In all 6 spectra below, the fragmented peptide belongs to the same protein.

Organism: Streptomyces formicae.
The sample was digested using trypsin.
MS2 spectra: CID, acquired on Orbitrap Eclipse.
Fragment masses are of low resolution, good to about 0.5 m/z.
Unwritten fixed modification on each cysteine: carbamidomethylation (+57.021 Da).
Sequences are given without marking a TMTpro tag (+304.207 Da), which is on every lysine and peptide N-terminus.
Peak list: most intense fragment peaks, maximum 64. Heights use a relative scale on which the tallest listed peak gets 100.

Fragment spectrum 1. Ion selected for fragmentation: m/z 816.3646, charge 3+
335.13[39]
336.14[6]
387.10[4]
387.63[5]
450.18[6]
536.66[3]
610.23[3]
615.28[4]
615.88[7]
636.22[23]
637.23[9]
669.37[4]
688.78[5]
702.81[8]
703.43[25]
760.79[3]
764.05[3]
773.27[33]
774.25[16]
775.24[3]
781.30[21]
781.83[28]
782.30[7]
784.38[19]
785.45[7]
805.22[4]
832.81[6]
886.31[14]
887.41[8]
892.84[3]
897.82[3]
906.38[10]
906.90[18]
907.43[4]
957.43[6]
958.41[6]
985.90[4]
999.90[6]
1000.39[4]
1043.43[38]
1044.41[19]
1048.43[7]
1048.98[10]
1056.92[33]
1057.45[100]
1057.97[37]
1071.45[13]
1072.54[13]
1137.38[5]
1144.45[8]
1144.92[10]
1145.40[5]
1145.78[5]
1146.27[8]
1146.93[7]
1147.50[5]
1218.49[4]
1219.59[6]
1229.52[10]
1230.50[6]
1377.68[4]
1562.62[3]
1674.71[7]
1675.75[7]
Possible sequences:
  NSYDSGDWFNALHWDCR 0.99
Peak annotations: 335.13 y2, 387.10 y5++, 450.18 y3, 610.23 y9++, 615.28 b8++, 636.22 y4, 637.23 y4 isotope, 669.37 b3, 688.78 b9++, 702.81 y10++, 760.79 y11++, 773.27 y5, 774.25 y5 isotope, 781.83 b11++, 784.38 b4, 785.45 b4 isotope, 832.81 y13++, 886.31 y6, 887.41 y6 isotope, 906.90 b13++, 957.43 y7, 999.90 b14++, 1043.43 b7, 1044.41 b7 isotope, 1057.45 b15++, 1071.45 y8, 1218.49 y9, 1229.52 b8, 1230.50 b8 isotope, 1674.71 b12, 1675.75 b12 isotope

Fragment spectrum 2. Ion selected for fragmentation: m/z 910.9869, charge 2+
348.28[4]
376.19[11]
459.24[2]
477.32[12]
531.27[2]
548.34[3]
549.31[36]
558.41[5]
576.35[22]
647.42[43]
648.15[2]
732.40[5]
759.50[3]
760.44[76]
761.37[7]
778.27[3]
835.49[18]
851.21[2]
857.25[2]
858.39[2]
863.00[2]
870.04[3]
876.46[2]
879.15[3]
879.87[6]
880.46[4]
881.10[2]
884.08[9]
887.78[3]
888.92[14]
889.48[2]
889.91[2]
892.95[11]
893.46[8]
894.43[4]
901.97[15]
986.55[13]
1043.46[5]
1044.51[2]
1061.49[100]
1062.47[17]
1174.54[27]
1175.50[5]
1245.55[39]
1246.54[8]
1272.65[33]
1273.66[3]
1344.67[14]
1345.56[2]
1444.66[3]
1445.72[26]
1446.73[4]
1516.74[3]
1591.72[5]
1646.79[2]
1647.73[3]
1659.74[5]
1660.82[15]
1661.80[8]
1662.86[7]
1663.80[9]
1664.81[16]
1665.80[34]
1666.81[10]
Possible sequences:
  ATVALPEGGGDTATTR 0.99
Peak annotations: 348.28 a1, 376.19 b1, 459.24 b2-H2O, 477.32 b2, 548.34 a3, 549.31 y5, 558.41 b3-H2O, 576.35 b3, 647.42 b4, 732.40 a5, 760.44 b5, 778.27 y8, 835.49 y9, 901.97 prec-H2O++, 986.55 b7, 1061.49 y11, 1062.47 y11 isotope, 1174.54 y12, 1175.50 y12 isotope, 1245.55 y13, 1246.54 y13 isotope, 1272.65 b11, 1273.66 b11 isotope, 1344.67 y14, 1345.56 y14 isotope, 1444.66 b13, 1445.72 y15, 1446.73 y15 isotope, 1646.79 b15, 1647.73 b15 isotope

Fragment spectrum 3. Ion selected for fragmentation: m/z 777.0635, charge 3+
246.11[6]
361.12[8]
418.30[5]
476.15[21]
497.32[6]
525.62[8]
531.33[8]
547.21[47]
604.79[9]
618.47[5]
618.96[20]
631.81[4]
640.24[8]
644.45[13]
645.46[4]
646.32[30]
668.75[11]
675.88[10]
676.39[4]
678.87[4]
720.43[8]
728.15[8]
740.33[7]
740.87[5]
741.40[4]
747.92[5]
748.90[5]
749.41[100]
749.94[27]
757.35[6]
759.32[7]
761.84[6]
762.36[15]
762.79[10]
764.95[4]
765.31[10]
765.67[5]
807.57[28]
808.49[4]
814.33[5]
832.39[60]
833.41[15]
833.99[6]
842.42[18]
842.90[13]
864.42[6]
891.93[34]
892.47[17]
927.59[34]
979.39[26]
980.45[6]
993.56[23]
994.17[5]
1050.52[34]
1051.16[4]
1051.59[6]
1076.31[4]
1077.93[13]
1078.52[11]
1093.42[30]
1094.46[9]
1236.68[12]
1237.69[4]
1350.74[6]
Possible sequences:
  IILYGEGWNFGEVADDAR 0.99
Peak annotations: 246.11 y2, 361.12 y3, 418.30 b1, 476.15 y4, 531.33 b2, 547.21 y5, 618.96 b8++, 640.24 y11++, 644.45 b3, 645.46 b3 isotope, 646.32 y6, 668.75 y12++, 675.88 b9++, 740.33 b10-H2O++, 749.41 b10++, 757.35 y7-H2O, 761.84 y14++, 807.57 b4, 808.49 b4 isotope, 814.33 y8-H2O, 832.39 y8, 833.41 y8 isotope, 842.42 b12++, 864.42 b5, 891.93 b13++, 927.59 b14++, 979.39 y9, 980.45 y9 isotope, 993.56 b6, 1050.52 b7, 1077.93 b17++, 1093.42 y10, 1094.46 y10 isotope, 1236.68 b8, 1237.69 b8 isotope, 1350.74 b9

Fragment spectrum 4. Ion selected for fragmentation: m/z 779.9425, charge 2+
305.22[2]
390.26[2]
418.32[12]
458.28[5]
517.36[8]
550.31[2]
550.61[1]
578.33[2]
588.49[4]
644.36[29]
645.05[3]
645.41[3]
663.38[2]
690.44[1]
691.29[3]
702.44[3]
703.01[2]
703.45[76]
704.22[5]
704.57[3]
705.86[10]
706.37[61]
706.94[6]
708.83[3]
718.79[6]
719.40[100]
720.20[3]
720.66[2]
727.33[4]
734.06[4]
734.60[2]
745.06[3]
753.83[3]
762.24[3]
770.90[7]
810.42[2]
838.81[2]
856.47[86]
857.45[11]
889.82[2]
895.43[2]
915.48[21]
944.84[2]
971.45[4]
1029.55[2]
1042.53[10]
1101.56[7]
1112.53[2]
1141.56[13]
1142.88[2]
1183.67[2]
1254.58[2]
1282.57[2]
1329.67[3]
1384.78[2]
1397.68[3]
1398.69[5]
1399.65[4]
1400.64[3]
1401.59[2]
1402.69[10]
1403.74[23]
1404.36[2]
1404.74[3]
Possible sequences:
  LVADPDGELAVR 0.99
Peak annotations: 390.26 a1, 418.32 b1, 458.28 y4, 517.36 b2, 588.49 b3, 644.36 y6, 703.45 b4, 770.90 prec-H2O++, 856.47 y8, 857.45 y8 isotope, 915.48 b6, 971.45 y9, 1042.53 y10, 1101.56 b8, 1141.56 y11, 1384.78 b11

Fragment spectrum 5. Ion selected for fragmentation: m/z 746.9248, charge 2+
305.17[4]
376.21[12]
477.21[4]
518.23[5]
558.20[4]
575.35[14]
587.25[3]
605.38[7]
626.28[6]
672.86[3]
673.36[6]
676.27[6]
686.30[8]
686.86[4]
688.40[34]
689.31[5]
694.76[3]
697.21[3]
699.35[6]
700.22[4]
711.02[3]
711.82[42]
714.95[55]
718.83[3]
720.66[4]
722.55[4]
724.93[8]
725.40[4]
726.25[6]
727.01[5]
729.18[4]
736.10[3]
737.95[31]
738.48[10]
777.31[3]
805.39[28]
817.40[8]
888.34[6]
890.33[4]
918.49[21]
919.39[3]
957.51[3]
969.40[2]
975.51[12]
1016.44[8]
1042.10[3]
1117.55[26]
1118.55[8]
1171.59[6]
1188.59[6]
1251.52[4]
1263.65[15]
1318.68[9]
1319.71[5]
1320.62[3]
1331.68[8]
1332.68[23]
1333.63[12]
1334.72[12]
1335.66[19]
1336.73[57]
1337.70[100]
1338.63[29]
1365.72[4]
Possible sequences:
  ATQAELGPVFR 0.99
Peak annotations: 305.17 y2-NH3, 376.21 b1, 477.21 b2, 518.23 y4, 558.20 y5-NH3, 575.35 y5, 587.25 b3-H2O, 605.38 b3, 676.27 b4, 688.40 y6, 689.31 y6 isotope, 737.95 prec-H2O++, 805.39 b5, 817.40 y7, 918.49 b6, 919.39 b6 isotope, 957.51 b7-H2O, 975.51 b7, 1016.44 y9, 1117.55 y10, 1118.55 y10 isotope, 1171.59 b9, 1318.68 b10, 1319.71 b10 isotope

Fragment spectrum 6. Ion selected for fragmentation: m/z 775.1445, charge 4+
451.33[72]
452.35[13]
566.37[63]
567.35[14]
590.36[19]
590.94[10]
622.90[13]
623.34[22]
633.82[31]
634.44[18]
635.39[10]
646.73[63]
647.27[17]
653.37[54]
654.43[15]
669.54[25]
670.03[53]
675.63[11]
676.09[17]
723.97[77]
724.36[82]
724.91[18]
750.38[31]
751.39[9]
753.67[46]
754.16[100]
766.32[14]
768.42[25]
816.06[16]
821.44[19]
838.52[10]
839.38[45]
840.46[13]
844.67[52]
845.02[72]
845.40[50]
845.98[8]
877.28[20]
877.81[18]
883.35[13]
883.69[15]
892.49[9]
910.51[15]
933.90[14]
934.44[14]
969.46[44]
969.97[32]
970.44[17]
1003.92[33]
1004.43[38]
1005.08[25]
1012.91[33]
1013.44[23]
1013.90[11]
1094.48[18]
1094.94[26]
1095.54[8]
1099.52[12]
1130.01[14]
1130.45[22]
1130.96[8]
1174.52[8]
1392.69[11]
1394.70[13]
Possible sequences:
  KADQQSPDCDLASYAADSDK 0.99
Peak annotations: 451.33 y1, 452.35 y1 isotope, 566.37 y2, 567.35 y2 isotope, 590.36 b5++, 633.82 b6++, 653.37 y3, 654.43 y3 isotope, 768.42 y4, 821.44 y5-H2O, 839.38 y5, 840.46 y5 isotope, 892.49 y6-H2O, 910.51 y6, 934.44 b11++, 969.46 b12++, 1012.91 b13++, 1094.48 b14++, 1130.01 b15++

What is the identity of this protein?
Neopullulanase / Maltodextrin glucosidase (KY5_2221c, A0A291Q692).

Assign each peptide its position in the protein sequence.
ATVALPEGGGDTATTR (57-72), LVADPDGELAVR (73-84), ATQAELGPVFR (170-180), KADQQSPDCDLASYAADSDK (359-378), IILYGEGWNFGEVADDAR (543-560), NSYDSGDWFNALHWDCR (737-753).

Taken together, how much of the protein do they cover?
That is 94 of 906 residues, so 10%.